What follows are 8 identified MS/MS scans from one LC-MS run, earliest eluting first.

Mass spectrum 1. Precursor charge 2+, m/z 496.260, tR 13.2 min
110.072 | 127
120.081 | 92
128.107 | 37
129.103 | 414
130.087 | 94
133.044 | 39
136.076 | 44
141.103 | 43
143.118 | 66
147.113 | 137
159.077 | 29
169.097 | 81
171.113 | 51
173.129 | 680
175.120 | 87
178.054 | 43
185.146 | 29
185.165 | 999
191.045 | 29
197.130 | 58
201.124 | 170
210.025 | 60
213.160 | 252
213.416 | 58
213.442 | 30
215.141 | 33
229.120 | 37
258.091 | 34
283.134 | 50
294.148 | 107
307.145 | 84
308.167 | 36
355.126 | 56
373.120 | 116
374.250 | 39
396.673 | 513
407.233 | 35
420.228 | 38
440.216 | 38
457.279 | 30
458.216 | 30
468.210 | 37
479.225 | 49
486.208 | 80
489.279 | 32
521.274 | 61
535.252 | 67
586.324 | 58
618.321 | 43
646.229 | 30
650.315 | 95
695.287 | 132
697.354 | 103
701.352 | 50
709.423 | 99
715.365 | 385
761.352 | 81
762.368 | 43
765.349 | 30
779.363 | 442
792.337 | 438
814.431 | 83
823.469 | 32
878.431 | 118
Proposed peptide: LVEENLM(ox)K 99%
Modified residues: oxidation on M7
Explained intensity: 45%
Fragment matches: 129.103 = y1-H2O | 130.087 = y1-NH3 | 147.113 = y1 | 185.165 = a2 | 213.160 = b2 | 294.148 = y2 | 407.233 = y3 | 457.279 = y4-CH4SO | 521.274 = y4 | 586.324 = y5-CH4SO | 650.315 = y5 | 715.365 = y6-CH4SO | 761.352 = y6-H2O | 779.363 = y6 | 814.431 = y7-CH4SO | 878.431 = y7
Further peaks fit a co-eluting peptide: TVPC(cam)DLC(cam)K (2+, m/z 496.73): 201.124 = b2 | 307.145 = y2 | 420.228 = y3 | 535.252 = y4 | 695.287 = y5 | 792.337 = y6

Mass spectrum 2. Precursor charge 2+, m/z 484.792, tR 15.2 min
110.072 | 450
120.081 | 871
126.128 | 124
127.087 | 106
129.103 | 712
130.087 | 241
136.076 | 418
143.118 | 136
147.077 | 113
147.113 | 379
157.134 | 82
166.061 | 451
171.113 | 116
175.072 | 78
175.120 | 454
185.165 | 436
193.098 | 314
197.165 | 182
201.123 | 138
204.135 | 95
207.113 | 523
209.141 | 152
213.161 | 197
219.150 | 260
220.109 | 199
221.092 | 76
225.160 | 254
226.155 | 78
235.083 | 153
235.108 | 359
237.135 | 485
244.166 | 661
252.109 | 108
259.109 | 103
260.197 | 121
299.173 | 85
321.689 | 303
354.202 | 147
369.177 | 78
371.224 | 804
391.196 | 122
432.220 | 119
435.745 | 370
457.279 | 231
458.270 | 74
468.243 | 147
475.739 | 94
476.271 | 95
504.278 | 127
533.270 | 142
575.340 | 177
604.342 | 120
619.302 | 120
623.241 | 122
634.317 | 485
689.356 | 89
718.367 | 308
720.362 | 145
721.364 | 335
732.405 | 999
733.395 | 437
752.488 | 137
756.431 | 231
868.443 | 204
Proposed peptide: IVAQVVDPK 90%
Modified residues: none
Explained intensity: 18%
Fragment matches: 129.103 = y1-H2O | 130.087 = y1-NH3 | 147.113 = y1 | 185.165 = a2 | 213.161 = b2 | 226.155 = y2-H2O | 244.166 = y2 | 458.270 = y4 | 756.431 = y7

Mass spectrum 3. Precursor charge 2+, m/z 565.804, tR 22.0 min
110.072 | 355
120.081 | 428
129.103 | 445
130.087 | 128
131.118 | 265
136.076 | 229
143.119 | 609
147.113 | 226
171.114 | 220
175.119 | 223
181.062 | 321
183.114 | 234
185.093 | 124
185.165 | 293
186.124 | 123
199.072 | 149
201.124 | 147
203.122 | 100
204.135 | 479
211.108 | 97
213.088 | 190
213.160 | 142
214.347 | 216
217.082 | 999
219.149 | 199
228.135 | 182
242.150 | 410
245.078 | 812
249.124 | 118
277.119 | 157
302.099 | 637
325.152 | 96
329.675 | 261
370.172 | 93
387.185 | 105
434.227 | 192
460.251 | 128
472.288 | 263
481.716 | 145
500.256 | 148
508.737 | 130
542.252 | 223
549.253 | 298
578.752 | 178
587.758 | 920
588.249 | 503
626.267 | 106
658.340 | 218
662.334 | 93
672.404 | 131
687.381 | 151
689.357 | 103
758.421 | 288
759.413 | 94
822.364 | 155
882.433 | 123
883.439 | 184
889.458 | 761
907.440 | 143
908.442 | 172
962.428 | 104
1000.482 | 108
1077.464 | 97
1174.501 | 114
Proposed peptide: LQMAVQTPSR 90%
Modified residues: none
Explained intensity: 14%
Fragment matches: 175.119 = y1 | 242.150 = b2 | 460.251 = y4 | 500.256 = y9-H2O++ | 687.381 = y6 | 758.421 = y7 | 889.458 = y8 | 1000.482 = y9-NH3

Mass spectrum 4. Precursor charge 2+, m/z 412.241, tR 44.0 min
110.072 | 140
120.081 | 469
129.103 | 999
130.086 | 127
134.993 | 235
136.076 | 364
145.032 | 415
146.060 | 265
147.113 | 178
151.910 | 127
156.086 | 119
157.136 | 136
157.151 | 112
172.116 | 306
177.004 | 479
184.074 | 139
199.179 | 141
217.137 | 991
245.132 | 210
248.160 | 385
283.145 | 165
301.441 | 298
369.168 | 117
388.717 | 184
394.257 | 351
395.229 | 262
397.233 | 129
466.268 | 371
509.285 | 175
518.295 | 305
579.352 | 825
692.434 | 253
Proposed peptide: MLIAFTK 99%
Modified residues: none
Explained intensity: 52%
Fragment matches: 120.081 = immonium F | 129.103 = y1-H2O | 130.086 = y1-NH3 | 147.113 = y1 | 217.137 = a2 | 245.132 = b2 | 248.160 = y2 | 395.229 = y3 | 466.268 = y4 | 579.352 = y5 | 692.434 = y6

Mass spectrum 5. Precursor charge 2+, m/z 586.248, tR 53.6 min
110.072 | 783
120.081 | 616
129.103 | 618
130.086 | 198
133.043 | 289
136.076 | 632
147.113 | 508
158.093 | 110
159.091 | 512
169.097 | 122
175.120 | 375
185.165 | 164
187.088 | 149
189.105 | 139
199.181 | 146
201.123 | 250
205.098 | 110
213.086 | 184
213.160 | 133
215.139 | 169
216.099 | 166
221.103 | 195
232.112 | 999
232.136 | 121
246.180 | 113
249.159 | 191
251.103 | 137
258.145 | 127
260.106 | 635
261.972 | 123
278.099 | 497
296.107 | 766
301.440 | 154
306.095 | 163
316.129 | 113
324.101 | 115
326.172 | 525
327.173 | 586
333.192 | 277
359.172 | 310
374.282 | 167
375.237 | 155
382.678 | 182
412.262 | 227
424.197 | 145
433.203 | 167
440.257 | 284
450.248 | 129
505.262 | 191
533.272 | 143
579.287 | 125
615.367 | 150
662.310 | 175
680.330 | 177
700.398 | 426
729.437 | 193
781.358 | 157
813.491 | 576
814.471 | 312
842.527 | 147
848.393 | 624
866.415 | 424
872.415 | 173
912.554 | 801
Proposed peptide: C(cam)YWEAEWK 99%
Modified residues: carbamidomethylation on C1
Explained intensity: 26%
Fragment matches: 129.103 = y1-H2O | 130.086 = y1-NH3 | 133.043 = a1 | 136.076 = immonium Y | 147.113 = y1 | 159.091 = immonium W | 296.107 = a2 | 324.101 = b2 | 333.192 = y2 | 533.272 = y4 | 662.310 = y5 | 848.393 = y6

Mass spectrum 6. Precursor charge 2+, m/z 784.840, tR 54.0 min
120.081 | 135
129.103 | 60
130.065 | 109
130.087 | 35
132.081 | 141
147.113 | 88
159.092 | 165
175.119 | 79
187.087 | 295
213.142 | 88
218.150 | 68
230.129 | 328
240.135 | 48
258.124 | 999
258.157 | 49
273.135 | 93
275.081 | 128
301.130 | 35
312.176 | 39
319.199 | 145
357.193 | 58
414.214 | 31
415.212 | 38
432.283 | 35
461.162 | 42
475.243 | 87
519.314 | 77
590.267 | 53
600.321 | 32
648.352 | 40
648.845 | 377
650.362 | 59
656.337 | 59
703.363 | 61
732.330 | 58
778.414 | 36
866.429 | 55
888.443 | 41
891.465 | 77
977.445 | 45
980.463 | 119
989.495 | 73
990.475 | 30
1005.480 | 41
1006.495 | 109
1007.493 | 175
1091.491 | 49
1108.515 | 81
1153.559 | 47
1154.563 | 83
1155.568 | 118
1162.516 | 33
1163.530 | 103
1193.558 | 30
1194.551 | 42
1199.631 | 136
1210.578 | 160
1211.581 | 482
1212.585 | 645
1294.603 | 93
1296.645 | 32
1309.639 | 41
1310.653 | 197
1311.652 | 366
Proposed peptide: NC(cam)WQNYLDYHR 90%
Modified residues: carbamidomethylation on C2
Explained intensity: 14%
Fragment matches: 159.092 = immonium W | 175.119 = y1 | 275.081 = b2 | 312.176 = y2 | 461.162 = b3 | 475.243 = y3 | 590.267 = y4 | 703.363 = y5 | 866.429 = y6 | 980.463 = y7 | 1091.491 = y8-NH3 | 1108.515 = y8 | 1294.603 = y9
Further peaks fit a co-eluting peptide: AWVGFDNQESITAK (2+, m/z 783.38): 147.113 = y1 | 218.150 = y2 | 258.124 = b2 | 319.199 = y3 | 357.193 = b3 | 414.214 = b4 | 432.283 = y4 | 519.314 = y5

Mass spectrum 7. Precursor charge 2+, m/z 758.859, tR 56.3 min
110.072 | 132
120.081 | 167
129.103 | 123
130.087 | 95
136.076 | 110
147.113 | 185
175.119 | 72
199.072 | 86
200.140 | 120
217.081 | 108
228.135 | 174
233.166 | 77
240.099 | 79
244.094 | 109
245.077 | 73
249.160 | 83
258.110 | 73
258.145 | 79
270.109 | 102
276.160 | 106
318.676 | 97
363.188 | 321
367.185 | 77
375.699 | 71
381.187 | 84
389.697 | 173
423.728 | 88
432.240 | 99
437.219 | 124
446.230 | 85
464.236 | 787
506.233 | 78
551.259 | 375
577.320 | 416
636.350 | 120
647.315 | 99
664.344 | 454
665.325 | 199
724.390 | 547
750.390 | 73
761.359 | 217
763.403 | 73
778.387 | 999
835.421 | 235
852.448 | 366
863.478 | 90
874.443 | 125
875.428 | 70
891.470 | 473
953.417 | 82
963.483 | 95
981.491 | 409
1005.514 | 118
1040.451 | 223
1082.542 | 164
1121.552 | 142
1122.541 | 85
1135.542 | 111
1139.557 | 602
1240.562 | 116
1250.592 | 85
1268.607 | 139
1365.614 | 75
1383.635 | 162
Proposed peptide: LYTVSFQEVC(cam)DR 90%
Modified residues: carbamidomethylation on C10
Explained intensity: 7%
Fragment matches: 120.081 = immonium F | 136.076 = immonium Y | 175.119 = y1 | 249.160 = a2 | 953.417 = y7 | 1040.451 = y8 | 1240.562 = y10

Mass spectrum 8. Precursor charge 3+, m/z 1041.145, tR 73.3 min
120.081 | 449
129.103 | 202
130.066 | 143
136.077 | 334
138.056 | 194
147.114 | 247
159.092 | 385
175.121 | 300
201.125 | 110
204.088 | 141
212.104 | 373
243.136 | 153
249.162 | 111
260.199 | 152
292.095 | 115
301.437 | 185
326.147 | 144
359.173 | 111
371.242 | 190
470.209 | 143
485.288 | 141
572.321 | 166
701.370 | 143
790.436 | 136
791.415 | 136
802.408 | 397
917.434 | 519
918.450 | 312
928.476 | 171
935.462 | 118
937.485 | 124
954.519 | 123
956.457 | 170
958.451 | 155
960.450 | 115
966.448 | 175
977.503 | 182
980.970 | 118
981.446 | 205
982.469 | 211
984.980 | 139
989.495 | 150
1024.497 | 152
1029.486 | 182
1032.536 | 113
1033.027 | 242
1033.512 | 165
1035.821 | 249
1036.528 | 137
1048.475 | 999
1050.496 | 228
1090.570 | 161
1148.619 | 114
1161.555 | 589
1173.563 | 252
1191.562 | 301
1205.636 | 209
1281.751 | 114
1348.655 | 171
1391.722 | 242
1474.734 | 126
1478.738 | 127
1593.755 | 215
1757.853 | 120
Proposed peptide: YLTLTHSC(cam)NTPWADNWLMDTESNPVR 90%
Modified residues: carbamidomethylation on C8
Explained intensity: 39%
Fragment matches: 136.077 = immonium Y | 159.092 = immonium W | 175.121 = y1 | 249.162 = a2 | 326.147 = int(THS) | 371.242 = y3 | 470.209 = int(PWAD) | 485.288 = y4 | 572.321 = y5 | 701.370 = y6 | 802.408 = y7 | 917.434 = y8 | 958.451 = b8-H2O | 1048.475 = y9 | 1161.555 = y10 | 1173.563 = b10-H2O | 1191.562 = b10

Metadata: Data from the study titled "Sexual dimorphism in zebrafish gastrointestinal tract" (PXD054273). Derived from Danio rerio. Sample details: material: gastrointestinal tract. Proteins were proteolysed with trypsin. Precursors were fragmented using HCD; instrument: Q Exactive HF.